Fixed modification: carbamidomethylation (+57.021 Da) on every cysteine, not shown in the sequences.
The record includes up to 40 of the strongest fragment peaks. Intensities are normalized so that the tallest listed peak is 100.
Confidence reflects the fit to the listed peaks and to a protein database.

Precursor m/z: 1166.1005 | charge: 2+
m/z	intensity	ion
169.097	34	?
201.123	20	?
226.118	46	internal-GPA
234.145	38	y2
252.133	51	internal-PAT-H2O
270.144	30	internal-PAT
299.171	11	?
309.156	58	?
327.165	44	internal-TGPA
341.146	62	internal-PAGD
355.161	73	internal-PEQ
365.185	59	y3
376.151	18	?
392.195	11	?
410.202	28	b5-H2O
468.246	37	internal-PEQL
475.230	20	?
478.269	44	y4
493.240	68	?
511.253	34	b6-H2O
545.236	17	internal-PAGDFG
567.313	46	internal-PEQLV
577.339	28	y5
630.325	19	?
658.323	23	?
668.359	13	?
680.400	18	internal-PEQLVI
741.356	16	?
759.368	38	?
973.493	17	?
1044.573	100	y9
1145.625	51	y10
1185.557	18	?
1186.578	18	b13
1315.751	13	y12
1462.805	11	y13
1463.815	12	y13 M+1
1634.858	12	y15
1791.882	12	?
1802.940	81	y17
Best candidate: TTGPATPAGDFGITPEQLVIMSK - strong
Mods: none
Elemental formula: C103H167N25O34S
Calculated mass: 2330.1828 Da
Precursor mass error: +1.6 ppm
Intensity explained: 71%
Neutral mass: 2330.186 Da
Residues whose order the peaks leave open: T1-T6, P7-A8, G9-D10, G12-I13, P15-L18, S22-K23

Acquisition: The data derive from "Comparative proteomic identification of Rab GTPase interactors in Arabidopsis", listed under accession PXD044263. Origin (species): Arabidopsis thaliana. Experimental condition: strain: Col-0; material: roots; treatment: naphthyl acetic acid; dose: 5 µM; time: 3 days after treatment (17 days growth); medium: 0.3x Murashige and Skoog, 1% sucrose, liquid; extract: anti-GFP co-immunoprecipitation of crosslinked microsomes. Digest: trypsin. Instrument | Q Exactive.